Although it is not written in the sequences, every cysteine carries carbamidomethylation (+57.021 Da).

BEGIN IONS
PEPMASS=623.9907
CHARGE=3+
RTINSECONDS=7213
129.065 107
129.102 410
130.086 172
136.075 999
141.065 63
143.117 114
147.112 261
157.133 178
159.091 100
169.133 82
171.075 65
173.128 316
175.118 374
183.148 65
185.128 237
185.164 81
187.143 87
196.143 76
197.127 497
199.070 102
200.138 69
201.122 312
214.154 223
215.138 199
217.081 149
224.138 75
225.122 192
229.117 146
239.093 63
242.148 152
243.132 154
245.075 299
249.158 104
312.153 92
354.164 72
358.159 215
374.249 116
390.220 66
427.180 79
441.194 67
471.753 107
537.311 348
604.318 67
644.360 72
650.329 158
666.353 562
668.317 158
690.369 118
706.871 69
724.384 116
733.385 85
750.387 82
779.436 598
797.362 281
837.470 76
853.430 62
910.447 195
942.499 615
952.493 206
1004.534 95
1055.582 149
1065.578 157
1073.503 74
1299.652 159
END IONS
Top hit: QLESIDELYLEYAKR
Confidence: 0.99
Modifications: none | Chemical formula: C84H132N20O28 | Theoretical neutral mass: 1868.9520 Da | Mass error: -0.9 ppm | Cleavages seen: 11 of 14 | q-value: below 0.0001 | Organism: Sparus aurata | Measured neutral mass: 1868.950 Da
Fragment assignments: imm Y 136.075, internal SI-CO 173.128, y1+ 175.118, internal ES-H2O 199.070, internal AK 200.138, internal SI 201.122, a2+ 214.154, internal LE-CO 215.138, internal ES 217.081, b2-H2O+ 224.138, b2-NH3+ 225.122, internal ID 229.117, b2+ 242.148, internal LE 243.132, internal DE 245.075, b3-NH3+ 354.164, internal IDE 358.159, y3+ 374.249, y6++ 390.220, b4-NH3+ 441.194, y7++ 471.753, y4+ 537.311, y10++ 650.329, y5+ 666.353, b6-H2O+ 668.317, y11++ 706.871, y12++ 750.387, y6+ 779.436, b7-H2O+ 797.362, b8-H2O+ 910.447, y7+ 942.499, y8+ 1055.582, b9-H2O+ 1073.503, y10+ 1299.652

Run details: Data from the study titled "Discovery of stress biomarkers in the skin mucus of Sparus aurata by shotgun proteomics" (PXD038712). Source species: Sparus aurata. Experimental condition: material: skin mucus; treatment: hypoxia. Digestion of the proteins employed trypsin. Note that the instrument was Q Exactive.